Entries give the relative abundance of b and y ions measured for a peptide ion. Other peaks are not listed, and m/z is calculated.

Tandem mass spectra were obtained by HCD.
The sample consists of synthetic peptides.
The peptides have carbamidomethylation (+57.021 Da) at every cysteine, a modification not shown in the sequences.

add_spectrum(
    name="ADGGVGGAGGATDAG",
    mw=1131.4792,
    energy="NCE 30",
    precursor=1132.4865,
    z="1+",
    ions=[(147.076,5,"y2"),(187.071,6,"b2"),(244.093,10,"b3"),(262.103,7,"y3"),(301.114,48,"b4"),(363.151,31,"y4"),(400.183,30,"b5"),(434.188,11,"y5"),(457.204,12,"b6"),(491.210,7,"y6"),(514.226,45,"b7"),(548.231,49,"y7"),(585.263,67,"b8"),(619.268,35,"y8"),(642.284,33,"b9"),(676.290,41,"y9"),(699.306,43,"b10"),(733.311,100,"y10"),(770.343,63,"b11"),(832.380,15,"y11"),(871.390,32,"b12"),(889.401,12,"y12"),(946.422,17,"y13"),(986.417,35,"b13"),(1057.454,17,"b14")]
)

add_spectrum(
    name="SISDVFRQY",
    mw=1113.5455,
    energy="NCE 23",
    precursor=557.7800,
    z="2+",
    ions=[(182.081,5,"y1"),(201.123,38,"b2"),(288.155,6,"b3"),(310.140,2,"y2"),(403.182,6,"b4"),(457.722,6,"y7++"),(466.241,9,"y3"),(467.243,4,"b8++"),(502.251,5,"b5"),(514.264,1,"y8++"),(613.309,29,"y4"),(712.378,11,"y5"),(805.420,6,"b7"),(827.405,12,"y6"),(914.437,100,"y7"),(933.479,5,"b8")]
)

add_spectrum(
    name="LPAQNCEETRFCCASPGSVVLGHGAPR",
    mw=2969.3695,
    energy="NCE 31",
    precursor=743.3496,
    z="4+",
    ions=[(175.119,4,"y1"),(211.144,14,"b2"),(269.148,32,"y5++"),(272.172,8,"y2"),(282.181,8,"b3"),(297.659,20,"y6++"),(343.209,4,"y3"),(354.201,21,"y7++"),(400.230,33,"y4"),(403.735,18,"y8++"),(410.240,5,"b4"),(453.269,4,"y9++"),(496.785,4,"y10++"),(524.283,3,"b5"),(525.296,1,"y11++"),(537.289,30,"y5"),(573.823,23,"y12++"),(591.284,1,"y17+++"),(594.311,100,"y6"),(617.339,3,"y13++"),(673.812,2,"b11++"),(677.000,9,"y19+++"),(707.395,73,"y7"),(720.014,4,"y20+++"),(753.827,2,"b12++"),(763.028,5,"y21+++"),(806.463,38,"y8"),(816.372,3,"y22+++"),(833.842,2,"b13++"),(854.386,8,"y23+++"),(869.361,8,"b14++"),(886.422,4,"y17++"),(897.072,3,"y24+++"),(905.532,5,"y9"),(912.877,26,"b15++"),(920.751,7,"y25+++"),(942.399,2,"b8"),(989.914,4,"b17++"),(992.564,4,"y10"),(1033.430,15,"b18++"),(1049.585,4,"y11"),(1082.964,8,"b19++"),(1132.498,7,"b20++"),(1146.638,16,"y12"),(1233.670,2,"y13")]
)

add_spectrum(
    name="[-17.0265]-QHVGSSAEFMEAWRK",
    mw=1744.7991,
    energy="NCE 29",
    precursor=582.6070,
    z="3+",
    ions=[(147.113,13,"y1"),(249.098,95,"b2"),(280.669,7,"y4++"),(303.214,6,"y2"),(345.190,4,"y5++"),(348.167,26,"b3"),(390.170,6,"b8++"),(405.188,11,"b4"),(410.710,14,"y6++"),(463.704,4,"b9++"),(489.293,17,"y3"),(492.220,9,"b5"),(548.766,7,"y8++"),(560.330,35,"y4"),(579.252,9,"b6"),(584.284,7,"y9++"),(627.800,10,"y10++"),(650.289,11,"b7"),(671.316,16,"y11++"),(689.373,60,"y5"),(699.827,100,"y12++"),(749.361,47,"y13++"),(779.332,52,"b8"),(820.413,35,"y6"),(926.400,27,"b9"),(1057.441,4,"b10"),(1096.524,5,"y8"),(1186.483,4,"b11")]
)

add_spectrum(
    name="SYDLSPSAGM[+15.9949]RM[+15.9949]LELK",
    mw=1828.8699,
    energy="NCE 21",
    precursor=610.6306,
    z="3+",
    ions=[(251.103,18,"b2"),(260.197,1,"y2"),(366.130,19,"b3"),(479.214,3,"b4"),(566.246,4,"b5"),(632.823,31,"y11++"),(676.339,38,"y12++"),(732.881,25,"y13++"),(790.395,100,"y14++"),(871.926,1,"y15++")]
)

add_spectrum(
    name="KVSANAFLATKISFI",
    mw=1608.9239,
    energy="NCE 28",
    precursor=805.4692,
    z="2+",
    ions=[(228.171,25,"b2"),(279.170,25,"y2"),(566.330,12,"b11++"),(571.320,25,"b6"),(607.381,25,"y5"),(622.872,100,"b12++"),(648.372,12,"y12++"),(666.388,75,"b13++"),(708.429,25,"y6"),(718.388,38,"b7"),(739.922,75,"b14++"),(779.466,25,"y7"),(831.472,50,"b8"),(892.550,25,"y8"),(902.509,50,"b9"),(1003.557,50,"b10"),(1039.619,12,"y9"),(1131.652,25,"b11"),(1224.699,12,"y11"),(1244.736,12,"b12"),(1382.768,38,"y13")]
)

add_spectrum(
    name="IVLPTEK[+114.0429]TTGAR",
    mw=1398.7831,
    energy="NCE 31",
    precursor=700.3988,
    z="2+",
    ions=[(175.119,2,"y1"),(213.160,49,"b2"),(303.178,2,"y3"),(326.244,4,"b3"),(404.225,3,"y4"),(489.254,3,"y8++"),(505.273,4,"y5"),(537.781,100,"y9++"),(594.323,44,"y10++"),(747.411,6,"y6"),(876.453,8,"y7"),(977.501,9,"y8"),(1074.554,77,"y9"),(1187.638,13,"y10")]
)

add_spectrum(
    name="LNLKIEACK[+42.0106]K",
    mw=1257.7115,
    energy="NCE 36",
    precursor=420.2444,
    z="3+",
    ions=[(147.113,15,"y1"),(228.134,33,"b2"),(317.218,78,"y2"),(341.218,2,"b3"),(356.224,5,"b6++"),(459.758,29,"y7++"),(469.313,9,"b4"),(477.249,54,"y3"),(548.286,71,"y4"),(677.329,84,"y5"),(790.413,100,"y6"),(918.508,28,"y7")]
)

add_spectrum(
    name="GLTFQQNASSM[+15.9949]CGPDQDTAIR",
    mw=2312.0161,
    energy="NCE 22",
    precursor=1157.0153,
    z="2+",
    ions=[(175.119,58,"y1"),(288.203,18,"y2"),(460.288,22,"y4"),(575.315,48,"y5"),(703.373,50,"y6"),(860.426,58,"b8"),(915.453,22,"y8"),(947.458,25,"b9"),(947.905,27,"y17++"),(1021.439,22,"y18++"),(1071.963,75,"y19++"),(1132.505,62,"y10"),(1279.541,25,"y11"),(1341.556,27,"b12"),(1366.573,55,"y12"),(1453.605,100,"y13"),(1524.642,67,"y14"),(1638.685,30,"y15"),(1766.743,25,"y16")]
)

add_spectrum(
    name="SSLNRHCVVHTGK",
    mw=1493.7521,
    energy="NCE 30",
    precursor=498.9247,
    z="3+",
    ions=[(147.113,33,"y1"),(175.071,37,"b2"),(204.134,26,"y2"),(305.182,41,"y3"),(348.183,19,"b6++"),(400.708,19,"y7++"),(428.198,30,"b7++"),(442.241,26,"y4"),(477.732,41,"b8++"),(527.267,15,"b9++"),(541.309,22,"y5"),(547.288,15,"y9++"),(595.796,48,"b10++"),(604.309,74,"y10++"),(640.378,19,"y6"),(646.320,7,"b11++"),(660.851,100,"y11++"),(674.831,22,"b12++"),(695.358,30,"b6"),(704.367,22,"y12++"),(800.408,15,"y7"),(1053.526,19,"b9")]
)

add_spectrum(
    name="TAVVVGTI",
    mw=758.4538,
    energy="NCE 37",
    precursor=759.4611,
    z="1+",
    ions=[(132.102,3,"y1"),(173.092,50,"b2"),(233.150,5,"y2"),(272.160,100,"b3"),(290.171,1,"y3"),(371.229,23,"b4"),(470.297,1,"b5")]
)

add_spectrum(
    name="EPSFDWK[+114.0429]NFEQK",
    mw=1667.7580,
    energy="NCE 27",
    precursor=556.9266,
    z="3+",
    ions=[(147.113,15,"y1"),(275.171,17,"y2"),(276.145,3,"y4++"),(333.166,3,"y5++"),(404.214,16,"y3"),(454.235,29,"y6++"),(547.275,35,"y7++"),(551.282,36,"y4"),(604.788,36,"y8++"),(633.283,3,"b9++"),(665.325,100,"y5"),(678.323,16,"y9++"),(721.839,34,"y10++"),(770.365,3,"y11++"),(907.463,13,"y6"),(1093.542,2,"y7"),(1208.569,5,"y8")]
)

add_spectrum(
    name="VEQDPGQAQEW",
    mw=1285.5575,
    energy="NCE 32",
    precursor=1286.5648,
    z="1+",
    ions=[(205.097,10,"y1"),(229.118,11,"b2"),(334.140,4,"y2"),(357.177,6,"b3"),(462.198,7,"y3"),(472.204,27,"b4"),(533.235,3,"y4"),(569.257,4,"b5"),(626.278,9,"b6"),(661.294,4,"y5"),(754.337,35,"b7"),(815.368,100,"y7"),(825.374,30,"b8"),(953.432,11,"b9"),(1082.475,6,"b10")]
)

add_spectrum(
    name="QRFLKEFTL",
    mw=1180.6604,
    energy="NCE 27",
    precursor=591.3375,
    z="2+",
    ions=[(132.102,11,"y1"),(233.150,92,"y2"),(285.167,18,"b2"),(337.211,5,"b5++"),(380.218,19,"y3"),(401.732,28,"b6++"),(432.235,12,"b3"),(475.266,87,"b7++"),(509.261,7,"y4"),(525.790,100,"b8++"),(527.308,4,"y8++"),(545.319,92,"b4"),(637.356,16,"y5"),(673.414,81,"b5"),(750.440,4,"y6"),(802.457,87,"b6"),(897.508,10,"y7"),(949.525,81,"b7")]
)